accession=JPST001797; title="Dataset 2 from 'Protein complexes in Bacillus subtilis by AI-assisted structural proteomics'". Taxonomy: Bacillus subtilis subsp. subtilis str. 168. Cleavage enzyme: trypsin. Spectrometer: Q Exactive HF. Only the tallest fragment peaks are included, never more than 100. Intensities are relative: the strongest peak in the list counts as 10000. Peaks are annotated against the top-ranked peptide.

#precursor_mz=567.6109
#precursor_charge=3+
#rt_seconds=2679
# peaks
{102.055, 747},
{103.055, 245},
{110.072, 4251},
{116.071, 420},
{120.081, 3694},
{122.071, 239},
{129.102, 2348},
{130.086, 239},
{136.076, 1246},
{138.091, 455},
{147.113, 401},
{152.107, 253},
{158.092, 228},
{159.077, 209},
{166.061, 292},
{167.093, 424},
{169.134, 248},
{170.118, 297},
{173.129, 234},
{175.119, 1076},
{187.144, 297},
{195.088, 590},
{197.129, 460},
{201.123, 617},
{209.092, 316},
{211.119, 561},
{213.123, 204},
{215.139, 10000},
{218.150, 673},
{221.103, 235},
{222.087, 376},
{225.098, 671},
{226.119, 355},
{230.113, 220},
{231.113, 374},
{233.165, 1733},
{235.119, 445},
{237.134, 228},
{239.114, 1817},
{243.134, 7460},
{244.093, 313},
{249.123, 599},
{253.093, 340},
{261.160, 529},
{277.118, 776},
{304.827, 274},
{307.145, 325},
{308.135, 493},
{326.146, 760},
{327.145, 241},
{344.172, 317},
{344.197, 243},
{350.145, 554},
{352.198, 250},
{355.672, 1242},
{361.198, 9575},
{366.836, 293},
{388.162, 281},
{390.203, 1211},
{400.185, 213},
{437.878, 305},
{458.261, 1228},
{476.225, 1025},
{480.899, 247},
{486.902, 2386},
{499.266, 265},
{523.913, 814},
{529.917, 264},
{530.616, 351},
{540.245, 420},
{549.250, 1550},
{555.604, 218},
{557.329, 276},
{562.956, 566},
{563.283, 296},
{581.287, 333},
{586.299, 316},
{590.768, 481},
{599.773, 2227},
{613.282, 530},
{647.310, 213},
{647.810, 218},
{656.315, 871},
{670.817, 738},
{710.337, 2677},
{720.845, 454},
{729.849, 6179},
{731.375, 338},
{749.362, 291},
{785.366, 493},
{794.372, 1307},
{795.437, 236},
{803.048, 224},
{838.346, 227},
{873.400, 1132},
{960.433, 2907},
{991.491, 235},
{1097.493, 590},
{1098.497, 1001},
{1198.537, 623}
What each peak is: immonium E = 102.06, immonium H = 110.07, immonium F = 120.08, immonium Y = 136.08, y1-NH3 = 158.09, y1 = 175.12, internal TH-CO = 211.12, a2 = 215.14, internal TH-H2O = 221.10, internal HS = 225.10, internal FI-CO = 233.17, internal PH = 235.12, internal TH = 239.11, b2 = 243.13, internal EF-CO = 249.12, internal HD = 253.09, internal FI = 261.16, internal EF = 277.12, y4++ = 307.15, internal THS-H2O = 308.14, internal THS = 326.15, y2-NH3 = 344.17, internal PHD = 350.15, internal ITH = 352.20, y5++ = 355.67, y2 = 361.20, internal HSY = 388.16, b3 = 390.20, y10+++ = 437.88, y3 = 476.23, y11+++ = 486.90, internal FITH = 499.27, y12+++ = 529.92, y8-H2O++ = 540.25, y8++ = 549.25, y9-H2O++ = 590.77, y9++ = 599.77, y4 = 613.28, y10-H2O++ = 647.31, y10-H2O++ M+1 = 647.81, y10++ = 656.32, b11++ = 670.82, y5 = 710.34, y11-H2O++ = 720.85, y11++ = 729.85, y12-H2O++ = 785.37, y12++ = 794.37, y6 = 873.40, y7 = 960.43, b8 = 991.49, y8 = 1097.49, y9 = 1198.54
Peptide call: LEFITHSYPHDWR
P(correct): 99%
Monoisotopic mass: 1699.8107 Da
Matched intensity: 80%
Backbone bonds with an ion: 12 of 12
Species: Bacillus subtilis
Order not shown by the fragments: none